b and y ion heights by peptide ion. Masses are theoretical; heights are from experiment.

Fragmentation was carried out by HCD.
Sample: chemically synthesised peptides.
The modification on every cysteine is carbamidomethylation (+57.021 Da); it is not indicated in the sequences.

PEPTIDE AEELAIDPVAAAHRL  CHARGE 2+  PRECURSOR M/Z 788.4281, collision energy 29
m/z 201.087, intensità 25 = b(2); m/z 288.203, intensità 3 = y(2); m/z 330.130, intensità 42 = b(3)
m/z 417.751, intensità 7 = y(8)²⁺; m/z 425.262, intensità 5 = y(3); m/z 443.214, intensità 21 = b(4)
m/z 475.264, intensità 4 = y(9)²⁺; m/z 496.299, intensità 7 = y(4); m/z 514.251, intensità 32 = b(5)
m/z 531.806, intensità 3 = y(10)²⁺; m/z 567.336, intensità 12 = y(5); m/z 623.867, intensità 4 = y(12)²⁺
m/z 627.335, intensità 6 = b(6); m/z 638.373, intensità 10 = y(6); m/z 688.388, intensità 3 = y(13)²⁺
m/z 722.881, intensità 1 = b(14)²⁺; m/z 737.442, intensità 3 = y(7); m/z 742.362, intensità 4 = b(7)
m/z 834.494, intensità 100 = y(8); m/z 949.521, intensità 56 = y(9); m/z 1062.605, intensità 33 = y(10)
m/z 1133.643, intensità 27 = y(11); m/z 1246.727, intensità 5 = y(12); m/z 1375.769, intensità 2 = y(13)

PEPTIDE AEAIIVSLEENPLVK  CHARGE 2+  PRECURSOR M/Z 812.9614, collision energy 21
m/z 147.113, intensità 27 = y(1); m/z 201.087, intensità 8 = b(2); m/z 246.181, intensità 10 = y(2)
m/z 272.124, intensità 38 = b(3); m/z 359.265, intensità 1 = y(3); m/z 385.208, intensità 72 = b(4)
m/z 456.318, intensità 30 = y(4); m/z 498.292, intensità 58 = b(5); m/z 564.319, intensità 1 = y(10)²⁺
m/z 570.361, intensità 24 = y(5); m/z 597.361, intensità 52 = b(6); m/z 620.861, intensità 4 = y(11)²⁺
m/z 677.403, intensità 4 = y(12)²⁺; m/z 684.393, intensità 18 = b(7); m/z 699.404, intensità 29 = y(6)
m/z 712.922, intensità 3 = y(13)²⁺; m/z 797.477, intensità 11 = b(8); m/z 828.446, intensità 58 = y(7)
m/z 926.519, intensità 10 = b(9); m/z 941.530, intensità 32 = y(8); m/z 1028.562, intensità 100 = y(9)
m/z 1055.562, intensità 8 = b(10); m/z 1127.631, intensità 76 = y(10); m/z 1169.605, intensità 10 = b(11)
m/z 1240.715, intensità 46 = y(11); m/z 1266.658, intensità 1 = b(12); m/z 1353.799, intensità 3 = y(12)
m/z 1379.742, intensità 3 = b(13); m/z 1424.836, intensità 2 = y(13); m/z 1478.810, intensità 9 = b(14)

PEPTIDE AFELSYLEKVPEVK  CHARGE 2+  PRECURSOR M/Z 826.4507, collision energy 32
m/z 147.113, intensità 17 = y(1); m/z 219.113, intensità 69 = b(2); m/z 246.181, intensità 39 = y(2)
m/z 348.155, intensità 58 = b(3); m/z 375.224, intensità 3 = y(3); m/z 461.239, intensità 8 = b(4)
m/z 471.287, intensità 2 = y(8)²⁺; m/z 472.277, intensità 100 = y(4); m/z 548.271, intensità 7 = b(5)
m/z 552.819, intensità 4 = y(9)²⁺; m/z 571.345, intensità 17 = y(5); m/z 596.335, intensità 9 = y(10)²⁺
m/z 652.877, intensità 10 = y(11)²⁺; m/z 699.440, intensità 14 = y(6); m/z 711.335, intensità 5 = b(6)
m/z 717.398, intensità 9 = y(12)²⁺; m/z 790.932, intensità 3 = y(13)²⁺; m/z 824.419, intensità 3 = b(7)
m/z 828.483, intensità 21 = y(7); m/z 941.567, intensità 20 = y(8); m/z 953.461, intensità 3 = b(8)
m/z 1081.556, intensità 2 = b(9); m/z 1104.630, intensità 16 = y(9); m/z 1180.625, intensità 18 = b(10)
m/z 1191.662, intensità 24 = y(10); m/z 1304.746, intensità 9 = y(11); m/z 1406.720, intensità 5 = b(12)
m/z 1433.789, intensità 4 = y(12); m/z 1505.789, intensità 1 = b(13)

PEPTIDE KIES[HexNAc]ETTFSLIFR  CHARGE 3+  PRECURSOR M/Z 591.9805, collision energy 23
m/z 175.119, intensità 15 = y(1); m/z 242.186, intensità 20 = b(2); m/z 322.187, intensità 55 = y(2)
m/z 371.229, intensità 39 = b(3); m/z 435.271, intensità 100 = y(3); m/z 442.255, intensità 24 = y(7)²⁺
m/z 548.355, intensità 100 = y(4); m/z 635.388, intensità 74 = y(5); m/z 782.456, intensità 51 = y(6)
m/z 883.504, intensità 17 = y(7); m/z 984.551, intensità 16 = y(8)

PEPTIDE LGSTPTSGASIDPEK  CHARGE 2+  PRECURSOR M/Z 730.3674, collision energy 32
m/z 147.113, intensità 7 = y(1); m/z 171.113, intensità 27 = b(2); m/z 258.145, intensità 13 = b(3)
m/z 276.155, intensità 3 = y(2); m/z 359.193, intensità 6 = b(4); m/z 373.208, intensità 60 = y(3)
m/z 488.235, intensità 15 = y(4); m/z 551.275, intensità 52 = y(11)²⁺; m/z 557.293, intensità 1 = b(6)
m/z 601.319, intensità 4 = y(5); m/z 601.799, intensità 10 = y(12)²⁺; m/z 688.351, intensità 11 = y(6)
m/z 759.388, intensità 6 = y(7); m/z 816.410, intensità 18 = y(8); m/z 903.442, intensità 26 = y(9)
m/z 1004.490, intensità 19 = y(10); m/z 1087.527, intensità 5 = b(12); m/z 1101.542, intensità 100 = y(11)
m/z 1202.590, intensità 4 = y(12); m/z 1289.622, intensità 3 = y(13); m/z 1346.643, intensità 5 = y(14)

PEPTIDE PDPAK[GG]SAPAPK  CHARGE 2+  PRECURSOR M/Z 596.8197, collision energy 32
m/z 147.113, intensità 2 = y(1); m/z 213.087, intensità 21 = b(2); m/z 244.166, intensità 34 = y(2)
m/z 310.140, intensità 1 = b(3); m/z 315.203, intensità 2 = y(3); m/z 381.177, intensità 3 = b(4)
m/z 406.735, intensità 1 = y(7)²⁺; m/z 412.255, intensità 12 = y(4); m/z 442.253, intensità 2 = y(8)²⁺
m/z 483.293, intensità 5 = y(5); m/z 490.780, intensità 100 = y(9)²⁺; m/z 548.293, intensità 6 = y(10)²⁺
m/z 570.325, intensità 14 = y(6); m/z 623.315, intensità 5 = b(5); m/z 710.347, intensità 2 = b(6)
m/z 781.384, intensità 6 = b(7); m/z 812.462, intensità 11 = y(7); m/z 878.437, intensità 1 = b(8)
m/z 883.500, intensità 8 = y(8); m/z 949.474, intensità 9 = b(9); m/z 980.552, intensità 36 = y(9)
m/z 1095.579, intensità 7 = y(10)

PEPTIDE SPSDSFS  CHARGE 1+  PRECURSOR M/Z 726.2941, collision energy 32
m/z 185.092, intensità 80 = b(2); m/z 253.118, intensità 17 = y(2); m/z 272.124, intensità 32 = b(3)
m/z 387.151, intensità 100 = b(4); m/z 474.183, intensità 74 = b(5); m/z 621.251, intensità 22 = b(6)
m/z 639.262, intensità 21 = y(6)

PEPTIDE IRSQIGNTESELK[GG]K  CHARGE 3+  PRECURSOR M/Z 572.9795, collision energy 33
m/z 147.113, intensità 12 = y(1); m/z 243.145, intensità 6 = b(4)²⁺; m/z 270.192, intensità 5 = b(2)
m/z 357.224, intensità 4 = b(3); m/z 385.219, intensità 3 = b(7)²⁺; m/z 389.251, intensità 35 = y(2)
m/z 435.743, intensità 16 = b(8)²⁺; m/z 485.283, intensità 55 = b(4); m/z 502.335, intensità 33 = y(3)
m/z 598.367, intensità 39 = b(5); m/z 631.377, intensità 19 = y(4); m/z 655.389, intensità 42 = b(6)
m/z 718.409, intensità 100 = y(5); m/z 769.432, intensità 53 = b(7); m/z 802.424, intensità 4 = y(13)²⁺
m/z 847.452, intensità 31 = y(6); m/z 870.479, intensità 13 = b(8); m/z 948.500, intensità 12 = y(7)
m/z 999.522, intensità 8 = b(9); m/z 1062.543, intensità 5 = y(8); m/z 1119.564, intensità 6 = y(9)
m/z 1215.596, intensità 5 = b(11)

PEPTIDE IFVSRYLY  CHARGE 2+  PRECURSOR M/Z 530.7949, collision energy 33
m/z 182.081, intensità 9 = y(1); m/z 261.160, intensità 21 = b(2); m/z 295.165, intensità 1 = y(2)
m/z 603.361, intensità 4 = b(5); m/z 614.330, intensità 2 = y(4); m/z 701.362, intensità 33 = y(5)
m/z 766.425, intensità 9 = b(6); m/z 800.430, intensità 100 = y(6); m/z 879.509, intensità 6 = b(7)
m/z 947.499, intensità 43 = y(7)